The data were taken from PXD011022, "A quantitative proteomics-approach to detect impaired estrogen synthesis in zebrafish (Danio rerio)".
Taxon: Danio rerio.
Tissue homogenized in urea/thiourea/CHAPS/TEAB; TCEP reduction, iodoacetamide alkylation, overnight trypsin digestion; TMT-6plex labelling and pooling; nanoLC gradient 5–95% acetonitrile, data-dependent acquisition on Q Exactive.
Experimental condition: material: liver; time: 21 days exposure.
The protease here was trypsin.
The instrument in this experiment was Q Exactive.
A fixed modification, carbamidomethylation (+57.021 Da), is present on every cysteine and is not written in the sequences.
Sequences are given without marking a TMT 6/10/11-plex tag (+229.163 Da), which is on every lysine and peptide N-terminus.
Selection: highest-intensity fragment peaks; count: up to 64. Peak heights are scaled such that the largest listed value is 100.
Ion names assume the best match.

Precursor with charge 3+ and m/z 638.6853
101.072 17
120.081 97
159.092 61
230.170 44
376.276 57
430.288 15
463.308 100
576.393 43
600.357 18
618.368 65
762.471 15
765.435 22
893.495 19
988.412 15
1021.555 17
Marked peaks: 376.276 -> y1 | 463.308 -> y2 | 576.393 -> y3 | 762.471 -> y4 | 430.288 -> b2 | 618.368 -> b4 | 765.435 -> b5 | 893.495 -> b6 | 1021.555 -> b7 | 600.357 -> b4-H2O | 101.072 -> Imm-Q | 120.081 -> Imm-F | 159.092 -> Imm-W | 230.170 -> tag ion
Peptide call: SLSTFQQMWISK
How sure: 0.99
Modifications: only the fixed ones; Bonds covered: 9 of 11; Measured neutral mass: 1913.034 Da; Specificity: one end was not made by the enzyme; Order not fixed by the main ion series: S1-L2, S3-T4